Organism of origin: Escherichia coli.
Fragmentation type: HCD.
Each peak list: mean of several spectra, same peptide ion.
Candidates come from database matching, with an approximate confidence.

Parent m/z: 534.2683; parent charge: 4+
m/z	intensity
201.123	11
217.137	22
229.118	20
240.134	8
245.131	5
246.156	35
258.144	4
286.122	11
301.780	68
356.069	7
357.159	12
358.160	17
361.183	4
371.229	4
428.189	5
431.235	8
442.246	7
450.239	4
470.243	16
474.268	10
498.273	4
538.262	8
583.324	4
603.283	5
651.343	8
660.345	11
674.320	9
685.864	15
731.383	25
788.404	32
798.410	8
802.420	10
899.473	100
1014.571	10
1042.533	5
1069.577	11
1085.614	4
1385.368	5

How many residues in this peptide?
19 amino acid residues.

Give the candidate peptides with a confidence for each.
LMS[+79.9663]AVLNQQGLPAAWLDAR
Probability: 99%

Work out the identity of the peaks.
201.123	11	internal LD-CO
217.137	22	a2
229.118	20	internal LD
240.134	8	internal PAA
245.131	5	b2
246.156	35	y2
258.144	4	?
286.122	11	?
301.780	68	?
356.069	7	?
357.159	12	?
358.160	17	?
361.183	4	y3
371.229	4	?
428.189	5	internal NQQG
431.235	8	?
442.246	7	internal AAWL
450.239	4	y8++
470.243	16	?
474.268	10	y4
498.273	4	y9-NH3++
538.262	8	?
583.324	4	?
603.283	5	?
651.343	8	?
660.345	11	y5
674.320	9	?
685.864	15	?
731.383	25	y6
788.404	32	?
798.410	8	?
802.420	10	y7
899.473	100	y8
1014.571	10	?
1042.533	5	?
1069.577	11	y10
1085.614	4	?
1385.368	5	?

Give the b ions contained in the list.
b2.

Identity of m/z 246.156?
The peak at m/z 246.156 is assigned to y2, which represents the last 2 residues (AR), charge 1+.

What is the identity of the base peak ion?
The m/z 899.473 peak is y8, meaning the last 8 residues (PAAWLDAR), charge 1+.

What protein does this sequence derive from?
Bifunctional aspartokinase/homoserine dehydrogenase 2 (metL, P00562), residues 136 to 154.